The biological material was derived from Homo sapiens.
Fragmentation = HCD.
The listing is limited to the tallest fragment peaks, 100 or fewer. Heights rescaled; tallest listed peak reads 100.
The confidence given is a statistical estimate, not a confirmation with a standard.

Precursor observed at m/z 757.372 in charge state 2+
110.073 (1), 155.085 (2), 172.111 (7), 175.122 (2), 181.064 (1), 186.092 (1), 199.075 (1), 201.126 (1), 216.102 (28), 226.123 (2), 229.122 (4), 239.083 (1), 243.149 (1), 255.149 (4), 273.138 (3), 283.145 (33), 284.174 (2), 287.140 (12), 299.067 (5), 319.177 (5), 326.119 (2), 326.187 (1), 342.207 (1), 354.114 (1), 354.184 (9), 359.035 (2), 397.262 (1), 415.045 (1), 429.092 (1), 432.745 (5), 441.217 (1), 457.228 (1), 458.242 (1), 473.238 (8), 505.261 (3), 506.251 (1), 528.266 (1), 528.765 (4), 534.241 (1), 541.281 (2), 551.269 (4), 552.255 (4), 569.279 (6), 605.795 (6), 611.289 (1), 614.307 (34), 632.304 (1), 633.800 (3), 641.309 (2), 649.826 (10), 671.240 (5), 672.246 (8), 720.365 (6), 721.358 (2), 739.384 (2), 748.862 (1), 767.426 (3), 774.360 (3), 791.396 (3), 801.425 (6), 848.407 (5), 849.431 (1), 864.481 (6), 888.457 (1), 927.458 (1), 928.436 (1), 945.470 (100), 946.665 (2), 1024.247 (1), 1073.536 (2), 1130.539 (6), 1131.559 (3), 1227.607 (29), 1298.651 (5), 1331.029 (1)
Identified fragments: 175.122 (y1), 720.365 (y6), 791.396 (y7), 888.457 (y8), 945.470 (y9), 473.238 (y9++), 1073.536 (y10), 1227.607 (y12), 614.307 (y12++), 1298.651 (y13), 649.826 (y13++), 216.102 (b2), 287.140 (b3), 441.217 (b5), 569.279 (b12++), 774.360 (y7-NH3), 927.458 (y9-H2O), 928.436 (y9-NH3), 528.266 (y10-H2O++), 528.765 (y10-NH3++), 605.795 (y12-NH3++), 641.309 (y13-NH3++), 199.075 (b2-NH3), 748.862 (parent-NH3++)
Possible sequences: {"QSAGPQGPAQSKSDR": 0.85, "QSAPGQGPAQSKSDR": 0.05, "SQAGPQGPAQSKSDR": 0.05}
Mods: none
Molecular formula: C60H100N22O24
Monoisotopic mass: 1512.7281 Da
Cleavages seen: 9 of 14
Measured neutral mass: 1512.729 Da